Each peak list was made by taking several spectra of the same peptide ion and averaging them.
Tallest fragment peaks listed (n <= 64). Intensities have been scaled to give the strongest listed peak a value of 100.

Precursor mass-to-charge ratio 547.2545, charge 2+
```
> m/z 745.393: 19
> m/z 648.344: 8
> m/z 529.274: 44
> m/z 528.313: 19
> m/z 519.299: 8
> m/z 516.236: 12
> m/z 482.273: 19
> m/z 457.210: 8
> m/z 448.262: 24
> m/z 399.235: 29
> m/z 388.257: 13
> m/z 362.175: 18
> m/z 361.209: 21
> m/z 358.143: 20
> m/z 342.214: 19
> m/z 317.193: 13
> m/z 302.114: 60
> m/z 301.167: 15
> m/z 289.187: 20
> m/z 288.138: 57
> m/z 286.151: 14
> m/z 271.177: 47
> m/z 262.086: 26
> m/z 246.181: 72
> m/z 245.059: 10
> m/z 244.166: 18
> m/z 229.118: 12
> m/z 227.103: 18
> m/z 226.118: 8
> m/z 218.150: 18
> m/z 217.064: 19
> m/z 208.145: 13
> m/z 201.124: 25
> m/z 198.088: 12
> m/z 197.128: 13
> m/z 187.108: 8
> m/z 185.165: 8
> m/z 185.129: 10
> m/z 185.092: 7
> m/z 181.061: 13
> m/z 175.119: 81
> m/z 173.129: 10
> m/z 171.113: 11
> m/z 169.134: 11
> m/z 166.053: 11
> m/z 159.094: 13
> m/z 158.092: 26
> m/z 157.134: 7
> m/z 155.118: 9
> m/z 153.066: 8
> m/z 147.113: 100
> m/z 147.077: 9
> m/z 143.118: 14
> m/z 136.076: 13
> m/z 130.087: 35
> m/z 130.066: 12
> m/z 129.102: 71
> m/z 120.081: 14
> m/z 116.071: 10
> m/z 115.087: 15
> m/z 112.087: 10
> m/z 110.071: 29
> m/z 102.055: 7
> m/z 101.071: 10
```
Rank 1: M[+15.9949]NSPEMVAAK
Posterior probability: 0.99
Modified residues: oxidation on M1; Calculated monoisotopic mass: 1092.4944 Da; Matched intensity: 33%; Bond coverage: 8 of 9; Source protein: Small ribosomal subunit protein uS5 (rpsE, P0A7W1); Residues: 147-156; Protein's organism: Escherichia coli
Fragment assignments: 102.055 = imm(E); 129.102 = y1-H2O; 130.087 = y1-NH3; 147.113 = y1; 198.088 = b2-CH4SO; 201.124 = y2-NH3; 218.150 = y2; 245.059 = b2-NH3; 262.086 = b2; 271.177 = y3-H2O; 289.187 = y3; 358.143 = internal PEM; 388.257 = y4; 457.210 = internal PEMV; 519.299 = y5; 648.344 = y6; 745.393 = y7

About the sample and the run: The sample material stems from Escherichia coli. Fragmentation by HCD.